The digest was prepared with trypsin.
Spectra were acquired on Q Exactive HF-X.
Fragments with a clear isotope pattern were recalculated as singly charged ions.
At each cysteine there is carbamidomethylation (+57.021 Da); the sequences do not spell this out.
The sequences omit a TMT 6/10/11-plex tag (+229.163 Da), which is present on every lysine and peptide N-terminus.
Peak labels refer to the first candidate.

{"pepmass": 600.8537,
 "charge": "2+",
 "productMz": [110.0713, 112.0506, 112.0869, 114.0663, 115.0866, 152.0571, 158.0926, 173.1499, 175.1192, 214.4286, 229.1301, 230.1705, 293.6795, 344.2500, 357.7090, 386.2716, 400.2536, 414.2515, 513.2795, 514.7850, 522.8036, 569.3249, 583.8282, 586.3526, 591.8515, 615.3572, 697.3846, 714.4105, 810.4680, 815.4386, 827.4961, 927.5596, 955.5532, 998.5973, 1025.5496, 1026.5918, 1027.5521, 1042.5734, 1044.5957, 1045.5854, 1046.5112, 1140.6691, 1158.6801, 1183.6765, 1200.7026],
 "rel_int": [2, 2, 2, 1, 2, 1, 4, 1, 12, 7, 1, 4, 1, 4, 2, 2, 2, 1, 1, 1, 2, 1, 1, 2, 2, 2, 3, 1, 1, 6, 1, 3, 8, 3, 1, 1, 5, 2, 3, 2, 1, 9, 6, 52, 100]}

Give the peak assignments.
175.1192 = y1 +R; 615.3572 = y5; 815.4386 = y7 +AE; 386.2716 = b1 +R; 586.3526 = b3 +AE; 714.4105 = b4 +Q; 357.7090 = b4(2+); 827.4961 = b5 +I; 414.2515 = b5(2+); 955.5532 = b6 +Q; 1026.5918 = b7 +A; 158.0926 = y1-NH3; 229.1301 = y2-NH3; 569.3249 = b3-NH3; 697.3846 = b4-NH3; 810.4680 = b5-NH3; 927.5596 = a6; 998.5973 = a7; 591.8515 = p-H2O(2+); 1200.7026 = p; 112.0869 = imm R-NH3; 230.1705 = intact tag

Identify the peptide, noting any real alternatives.
RAEQIQAR - 99%

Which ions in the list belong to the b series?
b1, b3, b4, b5, b6 and b7.